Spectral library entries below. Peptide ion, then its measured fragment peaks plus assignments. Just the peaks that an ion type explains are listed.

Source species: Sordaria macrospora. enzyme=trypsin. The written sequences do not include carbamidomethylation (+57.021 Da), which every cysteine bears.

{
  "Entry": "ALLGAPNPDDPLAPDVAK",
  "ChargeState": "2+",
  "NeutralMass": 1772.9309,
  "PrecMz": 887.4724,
  "mz": [157.134, 184.108, 185.128, 211.144, 212.103, 218.151, 242.149, 317.220, 328.112, 355.235, 398.276, 426.271, 529.298, 539.210, 569.293, 600.335, 674.841, 810.470, 925.496, 1137.578, 1348.676, 1476.742],
  "intensity": [9, 7, 14, 9, 38, 6, 13, 8, 8, 13, 23, 11, 58, 20, 13, 15, 16, 97, 20, 92, 100, 11],
  "ann": ["a2", "internal-PN-CO", "b2", "internal-PL", "internal-PN", "y2", "internal-LGA", "y3", "internal-PDD", "b4", "a5", "b5", "y5", "internal-PNPDD", "y11++", "y6", "y13++", "y8", "y9", "y11", "y13", "y15"]
}
Reliability: secure, 99%

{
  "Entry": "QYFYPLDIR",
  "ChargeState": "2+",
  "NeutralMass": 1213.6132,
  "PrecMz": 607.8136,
  "mz": [84.044, 86.097, 101.071, 120.081, 136.075, 175.119, 264.134, 271.177, 274.118, 275.101, 283.143, 288.202, 292.129, 307.187, 311.138, 326.171, 386.201, 403.228, 421.186, 422.171, 439.196, 489.235, 516.315, 584.249, 596.337, 598.805, 613.365, 776.429, 909.413, 923.500, 1086.554],
  "intensity": [4, 10, 5, 50, 42, 12, 22, 2, 24, 4, 7, 100, 12, 12, 2, 7, 2, 5, 13, 9, 11, 2, 5, 9, 4, 10, 89, 31, 13, 56, 4],
  "ann": ["imm Q-NH3", "imm L/I", "a1", "imm F", "imm Y", "y1", "a2", "y2-NH3", "b2-H2O", "b2-NH3", "internal-YF-CO", "y2", "b2", "y5++", "internal-YF", "internal-PLD", "y3-NH3", "y3", "b3-H2O", "b3-NH3", "b3", "internal-YPLD", "y4", "b4-H2O", "y5-NH3", "prec-H2O++", "y5", "y6", "b7-H2O", "y7", "y8"]
}
Reliability: secure, 99%